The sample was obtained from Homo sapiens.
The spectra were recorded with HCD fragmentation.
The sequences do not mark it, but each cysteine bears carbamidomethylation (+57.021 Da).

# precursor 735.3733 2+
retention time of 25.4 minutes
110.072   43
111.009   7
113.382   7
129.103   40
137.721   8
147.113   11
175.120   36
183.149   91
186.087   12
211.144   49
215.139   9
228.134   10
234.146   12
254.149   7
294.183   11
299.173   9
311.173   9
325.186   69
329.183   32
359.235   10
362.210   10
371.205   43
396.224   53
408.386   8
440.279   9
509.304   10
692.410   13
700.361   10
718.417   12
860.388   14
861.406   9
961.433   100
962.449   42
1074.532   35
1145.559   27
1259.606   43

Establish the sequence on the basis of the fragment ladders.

Precursor: m/z 735.3733; charge: 2+; neutral mass: 1468.732 Da.

y series, reading in from the C-terminus, initial value water plus a proton (19.018):
y1 147.113: +128.095 = K
y2 234.146: +87.033 = S
y3 371.205: +137.059 = H
y? 700.361: +329.156 = a gap of unknown composition
y? 860.388: +160.027 = C(+57.02)
y? 961.433: +101.045 = T
y? 1074.532: +113.099 = L/I
y? 1145.559: +71.027 = A
y? 1259.606: +114.047 = N
From the final y ion to the full peptide (MH+): 210.13 = possibly L/I + P

The b ions, taken from the N-terminus, build up from a proton (1.007):
b2 211.144: +210.137 = possibly L/I + P
b3 325.186: +114.042 = N
b4 396.224: +71.038 = A
b5 509.304: +113.080 = L/I

Reading, N- to C-terminus: [210.137 Da]NALTC[329.156 Da]HSK (unresolved stretches are given as masses). L stands for leucine or isoleucine, which have the same mass.

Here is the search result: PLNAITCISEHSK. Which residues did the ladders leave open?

210.137: PL, 210.137 by calculation
329.156: ISE, 329.159 by calculation
The whole peptide comes to 1468.734 Da, against 1468.732 measured.

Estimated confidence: near certain
Fragment annotation:
ion	m/z
immonium H	110.072
y1-H2O	129.103
y1	147.113
a2	183.149
internal NA	186.087
b2	211.144
internal IT	215.139
internal LN	228.134
y2	234.146
internal LNA	299.173
b3	325.186
y3	371.205
b4	396.224
b5	509.304
y6	700.361
y7	860.388
y8	961.433
y9	1074.532
y10	1145.559
y11	1259.606